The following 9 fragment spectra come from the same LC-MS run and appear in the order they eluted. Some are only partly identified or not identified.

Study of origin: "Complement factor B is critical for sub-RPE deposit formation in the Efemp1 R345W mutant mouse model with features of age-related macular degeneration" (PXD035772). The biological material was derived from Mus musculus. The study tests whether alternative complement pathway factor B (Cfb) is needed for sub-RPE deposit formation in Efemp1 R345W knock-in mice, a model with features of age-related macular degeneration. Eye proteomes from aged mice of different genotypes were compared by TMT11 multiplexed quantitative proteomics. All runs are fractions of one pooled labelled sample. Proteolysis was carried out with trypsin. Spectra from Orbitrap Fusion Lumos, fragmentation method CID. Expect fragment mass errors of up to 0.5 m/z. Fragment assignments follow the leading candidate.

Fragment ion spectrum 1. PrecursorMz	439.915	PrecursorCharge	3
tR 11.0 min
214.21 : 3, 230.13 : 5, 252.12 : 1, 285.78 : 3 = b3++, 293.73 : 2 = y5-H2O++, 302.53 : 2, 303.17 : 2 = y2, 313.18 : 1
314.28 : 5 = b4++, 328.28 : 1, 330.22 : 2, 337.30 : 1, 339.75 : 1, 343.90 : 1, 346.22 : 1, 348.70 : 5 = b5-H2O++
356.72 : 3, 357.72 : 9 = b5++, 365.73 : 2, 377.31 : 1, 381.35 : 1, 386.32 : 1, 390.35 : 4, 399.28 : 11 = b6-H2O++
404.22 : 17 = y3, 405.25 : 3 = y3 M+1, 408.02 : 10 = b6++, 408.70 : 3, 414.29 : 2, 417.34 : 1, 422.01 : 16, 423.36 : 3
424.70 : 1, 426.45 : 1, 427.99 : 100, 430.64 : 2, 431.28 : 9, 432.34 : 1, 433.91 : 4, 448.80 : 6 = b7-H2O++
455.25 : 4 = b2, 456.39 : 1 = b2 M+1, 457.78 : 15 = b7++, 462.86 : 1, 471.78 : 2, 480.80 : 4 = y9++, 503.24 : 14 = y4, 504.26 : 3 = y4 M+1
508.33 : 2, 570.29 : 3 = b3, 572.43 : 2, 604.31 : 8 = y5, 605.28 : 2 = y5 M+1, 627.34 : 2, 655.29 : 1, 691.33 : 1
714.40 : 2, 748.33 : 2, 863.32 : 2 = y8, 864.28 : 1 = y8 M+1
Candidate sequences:
1) K[+229.1629]PDGSTVTQR	probable, 95%
Backbone bonds with an ion: 8 of 9
From protein: Pyridoxal kinase (Pdxk, Q8K183)
Taxon: Mus musculus

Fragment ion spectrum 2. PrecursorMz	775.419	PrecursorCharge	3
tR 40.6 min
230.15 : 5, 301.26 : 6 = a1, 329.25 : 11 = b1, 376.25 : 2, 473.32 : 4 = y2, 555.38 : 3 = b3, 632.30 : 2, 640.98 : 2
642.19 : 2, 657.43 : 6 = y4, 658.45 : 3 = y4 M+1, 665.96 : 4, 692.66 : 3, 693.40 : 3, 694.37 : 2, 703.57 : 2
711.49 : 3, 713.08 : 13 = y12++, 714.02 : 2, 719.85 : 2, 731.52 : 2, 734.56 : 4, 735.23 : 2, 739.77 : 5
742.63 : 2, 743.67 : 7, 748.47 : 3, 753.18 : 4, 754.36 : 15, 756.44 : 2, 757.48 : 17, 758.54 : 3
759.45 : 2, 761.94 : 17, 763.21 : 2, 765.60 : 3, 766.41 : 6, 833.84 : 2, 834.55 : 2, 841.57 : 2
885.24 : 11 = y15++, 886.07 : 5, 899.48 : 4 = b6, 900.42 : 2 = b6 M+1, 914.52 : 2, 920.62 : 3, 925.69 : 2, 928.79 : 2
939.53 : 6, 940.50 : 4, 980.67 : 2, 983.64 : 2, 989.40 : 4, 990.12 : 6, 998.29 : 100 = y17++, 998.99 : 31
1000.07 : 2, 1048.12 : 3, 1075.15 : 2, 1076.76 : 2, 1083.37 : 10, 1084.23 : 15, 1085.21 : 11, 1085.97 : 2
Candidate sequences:
1) [+229.1629]-VPESQEGSGQRPGQPSPK[+229.1629] with an M+1 precursor	secure, 99%
Backbone bonds with an ion: 5 of 17
From protein: Zinc finger protein 629 (Znf629, Q6A085)
Taxon: Mus musculus

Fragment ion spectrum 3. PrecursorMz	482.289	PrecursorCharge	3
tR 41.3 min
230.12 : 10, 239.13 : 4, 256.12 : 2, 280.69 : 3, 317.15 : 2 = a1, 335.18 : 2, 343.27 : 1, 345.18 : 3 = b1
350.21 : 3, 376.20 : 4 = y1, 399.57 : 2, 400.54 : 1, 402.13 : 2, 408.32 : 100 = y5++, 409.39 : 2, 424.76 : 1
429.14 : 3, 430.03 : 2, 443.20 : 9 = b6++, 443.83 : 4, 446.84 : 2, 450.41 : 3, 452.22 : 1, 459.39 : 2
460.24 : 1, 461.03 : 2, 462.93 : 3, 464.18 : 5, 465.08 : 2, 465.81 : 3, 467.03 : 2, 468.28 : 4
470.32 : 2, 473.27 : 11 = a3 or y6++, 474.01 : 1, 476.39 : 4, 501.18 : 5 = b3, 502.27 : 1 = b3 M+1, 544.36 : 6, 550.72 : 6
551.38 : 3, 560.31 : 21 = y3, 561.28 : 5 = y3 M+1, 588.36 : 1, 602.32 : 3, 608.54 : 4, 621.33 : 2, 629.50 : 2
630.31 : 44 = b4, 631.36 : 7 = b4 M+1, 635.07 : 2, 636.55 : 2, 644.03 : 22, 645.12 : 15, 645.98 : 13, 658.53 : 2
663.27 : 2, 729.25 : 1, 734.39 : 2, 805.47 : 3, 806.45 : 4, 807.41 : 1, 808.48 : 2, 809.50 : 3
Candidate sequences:
1) [+229.1629]-N[+0.9840]GVEVRPSK[+229.1629]	secure, 99%
Backbone bonds with an ion: 5 of 8
From protein: Myosin-binding protein C, fast-type (Mybpc2, Q5XKE0)
Taxon: Mus musculus

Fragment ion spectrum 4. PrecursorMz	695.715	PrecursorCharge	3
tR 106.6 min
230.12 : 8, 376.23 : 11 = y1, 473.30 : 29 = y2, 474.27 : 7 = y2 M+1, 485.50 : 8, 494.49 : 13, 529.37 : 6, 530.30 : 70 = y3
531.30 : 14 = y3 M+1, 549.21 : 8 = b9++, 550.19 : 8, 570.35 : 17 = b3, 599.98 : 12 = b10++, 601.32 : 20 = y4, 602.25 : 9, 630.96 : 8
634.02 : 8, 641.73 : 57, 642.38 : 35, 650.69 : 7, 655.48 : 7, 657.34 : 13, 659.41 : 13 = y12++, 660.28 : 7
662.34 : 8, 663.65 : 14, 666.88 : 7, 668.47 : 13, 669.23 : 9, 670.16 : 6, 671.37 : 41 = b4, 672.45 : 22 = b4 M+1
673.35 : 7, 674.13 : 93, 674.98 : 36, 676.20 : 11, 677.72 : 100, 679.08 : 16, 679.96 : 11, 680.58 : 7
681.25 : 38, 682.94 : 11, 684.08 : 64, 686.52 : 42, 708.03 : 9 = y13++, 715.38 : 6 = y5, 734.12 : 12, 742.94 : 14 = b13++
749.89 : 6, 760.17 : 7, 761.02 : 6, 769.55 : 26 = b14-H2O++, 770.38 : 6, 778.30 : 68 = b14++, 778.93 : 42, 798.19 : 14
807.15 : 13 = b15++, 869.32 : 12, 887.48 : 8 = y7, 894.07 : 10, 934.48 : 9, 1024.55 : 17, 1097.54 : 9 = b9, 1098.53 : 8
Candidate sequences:
1) [+229.1629]-LNITPNSGATGN[+0.9840]NAGPK[+229.1629]	favoured, 80%
2) [+229.1629]-LNITPNSGATGNN[+0.9840]AGPK[+229.1629]	outside chance, 15%
From protein: Protein NDRG1 (Ndrg1, Q62433)
Taxon: Mus musculus

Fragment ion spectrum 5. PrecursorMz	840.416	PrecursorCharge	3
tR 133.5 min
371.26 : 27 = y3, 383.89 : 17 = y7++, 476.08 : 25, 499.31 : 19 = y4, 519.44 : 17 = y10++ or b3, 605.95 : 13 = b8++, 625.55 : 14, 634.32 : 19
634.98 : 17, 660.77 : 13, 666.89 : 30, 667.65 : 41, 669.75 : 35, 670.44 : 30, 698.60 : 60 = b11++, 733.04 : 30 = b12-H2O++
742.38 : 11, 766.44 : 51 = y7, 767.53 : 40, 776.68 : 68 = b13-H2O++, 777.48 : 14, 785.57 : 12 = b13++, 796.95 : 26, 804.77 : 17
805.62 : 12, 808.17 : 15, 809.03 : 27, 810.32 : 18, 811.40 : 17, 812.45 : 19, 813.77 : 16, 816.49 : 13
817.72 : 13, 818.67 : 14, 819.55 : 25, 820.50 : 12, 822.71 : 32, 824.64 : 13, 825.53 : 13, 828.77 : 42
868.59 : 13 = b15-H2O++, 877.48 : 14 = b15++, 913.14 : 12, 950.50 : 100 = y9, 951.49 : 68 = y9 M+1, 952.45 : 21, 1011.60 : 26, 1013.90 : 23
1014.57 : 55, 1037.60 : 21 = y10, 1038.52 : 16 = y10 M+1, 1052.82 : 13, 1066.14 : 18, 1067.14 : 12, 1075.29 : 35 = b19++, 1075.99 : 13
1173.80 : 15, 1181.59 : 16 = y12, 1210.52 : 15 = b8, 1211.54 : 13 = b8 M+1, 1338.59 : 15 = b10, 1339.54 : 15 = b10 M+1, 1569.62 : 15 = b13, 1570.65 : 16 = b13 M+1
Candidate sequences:
1) [+229.1629]-AAFEW[+3.9949]NEEGAGSSPSPGLQPVR	outside chance, 35%

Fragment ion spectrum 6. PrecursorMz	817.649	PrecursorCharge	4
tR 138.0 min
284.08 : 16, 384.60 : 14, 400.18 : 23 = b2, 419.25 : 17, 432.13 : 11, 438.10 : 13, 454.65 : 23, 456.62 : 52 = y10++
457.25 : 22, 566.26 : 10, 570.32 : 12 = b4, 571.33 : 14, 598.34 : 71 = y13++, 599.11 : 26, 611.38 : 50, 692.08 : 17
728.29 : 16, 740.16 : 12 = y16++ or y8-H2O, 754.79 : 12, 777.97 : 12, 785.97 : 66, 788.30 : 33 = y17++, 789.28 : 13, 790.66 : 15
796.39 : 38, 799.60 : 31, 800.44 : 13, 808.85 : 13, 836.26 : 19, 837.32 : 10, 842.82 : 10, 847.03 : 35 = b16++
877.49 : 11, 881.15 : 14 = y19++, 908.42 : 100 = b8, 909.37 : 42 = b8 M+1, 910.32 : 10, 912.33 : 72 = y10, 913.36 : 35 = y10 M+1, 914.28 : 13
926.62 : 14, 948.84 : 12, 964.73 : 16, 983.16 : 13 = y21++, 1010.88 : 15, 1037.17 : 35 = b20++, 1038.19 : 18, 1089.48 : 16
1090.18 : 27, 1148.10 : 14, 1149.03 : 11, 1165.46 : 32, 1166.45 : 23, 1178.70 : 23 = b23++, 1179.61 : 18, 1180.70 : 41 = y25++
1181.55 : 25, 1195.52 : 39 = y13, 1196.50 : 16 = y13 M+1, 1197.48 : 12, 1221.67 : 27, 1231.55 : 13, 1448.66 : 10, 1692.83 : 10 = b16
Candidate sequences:
1) [+229.1629]-GLP[+15.9949]GPP[+15.9949]GAP[+15.9949]GPQGFQGPPGEPGEPGGSGPMGPR	outside chance, 35%

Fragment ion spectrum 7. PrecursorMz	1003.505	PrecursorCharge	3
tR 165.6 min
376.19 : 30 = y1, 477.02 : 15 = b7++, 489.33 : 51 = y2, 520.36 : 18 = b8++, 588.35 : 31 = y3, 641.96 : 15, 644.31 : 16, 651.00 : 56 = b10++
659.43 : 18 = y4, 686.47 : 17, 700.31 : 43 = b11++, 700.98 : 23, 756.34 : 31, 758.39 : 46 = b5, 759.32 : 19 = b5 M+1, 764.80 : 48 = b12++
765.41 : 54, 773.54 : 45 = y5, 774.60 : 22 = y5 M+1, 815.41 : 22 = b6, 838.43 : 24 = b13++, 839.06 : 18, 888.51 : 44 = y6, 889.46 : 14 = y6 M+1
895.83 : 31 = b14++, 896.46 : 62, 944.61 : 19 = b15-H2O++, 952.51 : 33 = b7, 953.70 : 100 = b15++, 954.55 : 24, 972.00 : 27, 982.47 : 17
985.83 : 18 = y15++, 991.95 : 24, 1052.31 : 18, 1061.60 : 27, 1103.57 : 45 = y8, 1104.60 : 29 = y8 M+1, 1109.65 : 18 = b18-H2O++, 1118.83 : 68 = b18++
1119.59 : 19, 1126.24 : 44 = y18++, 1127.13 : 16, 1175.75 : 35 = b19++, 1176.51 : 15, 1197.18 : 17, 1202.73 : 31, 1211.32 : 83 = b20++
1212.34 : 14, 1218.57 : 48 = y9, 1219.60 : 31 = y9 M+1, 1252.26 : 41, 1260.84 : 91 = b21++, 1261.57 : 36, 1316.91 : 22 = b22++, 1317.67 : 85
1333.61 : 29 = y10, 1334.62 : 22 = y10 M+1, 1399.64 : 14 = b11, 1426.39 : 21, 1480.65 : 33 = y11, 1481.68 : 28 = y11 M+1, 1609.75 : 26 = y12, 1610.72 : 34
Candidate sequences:
1) [+229.1629]-SIVNN[+0.9840]GHSFNVEFDDSQDNAVLK[+229.1629]	favoured, 65%
2) [+229.1629]-SIVN[+0.9840]NGHSFNVEFDDSQDNAVLK[+229.1629]	outside chance, 35%

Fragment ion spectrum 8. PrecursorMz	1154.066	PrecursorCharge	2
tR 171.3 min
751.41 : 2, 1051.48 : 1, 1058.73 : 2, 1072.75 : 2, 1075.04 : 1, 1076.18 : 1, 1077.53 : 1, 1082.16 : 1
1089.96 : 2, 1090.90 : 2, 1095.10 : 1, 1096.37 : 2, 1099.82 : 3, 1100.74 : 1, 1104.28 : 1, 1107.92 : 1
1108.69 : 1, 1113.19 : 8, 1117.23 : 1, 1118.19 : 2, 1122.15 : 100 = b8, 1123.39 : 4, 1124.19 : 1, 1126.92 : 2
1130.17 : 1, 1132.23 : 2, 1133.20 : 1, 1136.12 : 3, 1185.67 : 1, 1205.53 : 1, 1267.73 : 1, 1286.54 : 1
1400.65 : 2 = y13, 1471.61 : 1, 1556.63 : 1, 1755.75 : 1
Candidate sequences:
1) [+229.1629]-LQW[+31.9898]M[+15.9949]AGGTFTGEALQYTR	uncertain, 40%

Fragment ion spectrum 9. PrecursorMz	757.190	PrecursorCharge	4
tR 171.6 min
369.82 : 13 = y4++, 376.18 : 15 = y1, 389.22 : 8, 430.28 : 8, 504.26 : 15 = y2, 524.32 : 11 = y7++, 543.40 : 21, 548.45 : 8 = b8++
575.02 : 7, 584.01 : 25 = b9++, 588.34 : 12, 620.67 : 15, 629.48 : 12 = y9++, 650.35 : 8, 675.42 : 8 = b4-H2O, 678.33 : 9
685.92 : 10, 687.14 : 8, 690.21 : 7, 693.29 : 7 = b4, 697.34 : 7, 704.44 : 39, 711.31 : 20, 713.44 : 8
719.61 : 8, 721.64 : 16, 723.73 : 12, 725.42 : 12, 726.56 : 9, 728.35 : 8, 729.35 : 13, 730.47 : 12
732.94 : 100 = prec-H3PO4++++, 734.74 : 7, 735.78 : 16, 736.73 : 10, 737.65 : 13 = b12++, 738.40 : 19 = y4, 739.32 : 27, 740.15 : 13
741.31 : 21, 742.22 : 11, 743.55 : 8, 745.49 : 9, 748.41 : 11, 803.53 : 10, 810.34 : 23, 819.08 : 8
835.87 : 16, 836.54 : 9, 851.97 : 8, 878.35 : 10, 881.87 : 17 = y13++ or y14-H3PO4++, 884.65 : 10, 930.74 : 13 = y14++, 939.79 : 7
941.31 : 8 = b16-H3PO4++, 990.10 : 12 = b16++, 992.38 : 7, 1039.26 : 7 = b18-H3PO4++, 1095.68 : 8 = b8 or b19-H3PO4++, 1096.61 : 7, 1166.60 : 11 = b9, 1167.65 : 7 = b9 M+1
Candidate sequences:
1) [+229.1629]-RPIPISTTAPPIQS[+79.9663]PLPVIPHQK[+229.1629]	probable, 90%
Backbone bonds with an ion: 9 of 22
From protein: LIM domain-binding protein 3 (Ldb3, Q9JKS4)
Taxon: Mus musculus